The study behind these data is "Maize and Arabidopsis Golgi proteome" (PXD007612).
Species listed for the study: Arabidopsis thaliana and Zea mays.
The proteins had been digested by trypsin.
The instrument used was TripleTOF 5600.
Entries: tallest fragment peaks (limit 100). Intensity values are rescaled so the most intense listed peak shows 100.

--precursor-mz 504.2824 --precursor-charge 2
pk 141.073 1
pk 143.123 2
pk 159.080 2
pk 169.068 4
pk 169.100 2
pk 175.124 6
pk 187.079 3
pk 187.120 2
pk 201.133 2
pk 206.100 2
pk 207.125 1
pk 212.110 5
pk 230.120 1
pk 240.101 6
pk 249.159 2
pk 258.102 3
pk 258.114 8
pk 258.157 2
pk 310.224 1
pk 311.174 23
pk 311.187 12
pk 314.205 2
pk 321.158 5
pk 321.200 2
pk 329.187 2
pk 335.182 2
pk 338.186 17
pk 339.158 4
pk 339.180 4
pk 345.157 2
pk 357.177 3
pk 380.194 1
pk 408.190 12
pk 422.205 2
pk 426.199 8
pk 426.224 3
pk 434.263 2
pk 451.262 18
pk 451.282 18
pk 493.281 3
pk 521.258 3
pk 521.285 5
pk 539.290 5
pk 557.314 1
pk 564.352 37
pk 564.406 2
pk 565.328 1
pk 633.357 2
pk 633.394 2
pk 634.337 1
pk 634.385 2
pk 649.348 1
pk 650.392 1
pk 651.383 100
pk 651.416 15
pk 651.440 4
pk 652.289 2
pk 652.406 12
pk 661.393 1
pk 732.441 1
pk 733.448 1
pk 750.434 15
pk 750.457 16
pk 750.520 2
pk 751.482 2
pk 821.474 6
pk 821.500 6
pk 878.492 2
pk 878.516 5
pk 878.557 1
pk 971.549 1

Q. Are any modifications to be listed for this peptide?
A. No, none to report.

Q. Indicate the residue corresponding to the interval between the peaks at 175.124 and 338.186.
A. A gap of 163.062 fits tyrosine (Y), residue mass 163.063.

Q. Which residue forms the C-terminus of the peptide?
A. Arginine, symbol R.

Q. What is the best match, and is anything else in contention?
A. EGAVSLLYR
Confidence: 99%

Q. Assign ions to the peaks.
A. 159.080: a2, 169.068: b2-H2O, 175.124: y1, 187.079: b2, 230.120: a3, 240.101: b3-H2O, 258.114: b3, 314.205: SLL internal, 321.158: y2-NH3, 329.187: a4, 338.186: y2, 339.158: b4-H2O, 357.177: b4, 426.199: b5-H2O, 451.262: y3, 539.290: b6-H2O, 557.314: b6, 564.352: y4, 633.357: y5-H2O, 634.337: y5-NH3, 651.383: y5, 732.441: y6-H2O, 733.448: y6-NH3, 750.457: y6, 821.500: y7, 878.516: y8

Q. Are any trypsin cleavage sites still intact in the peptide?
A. Count: 0.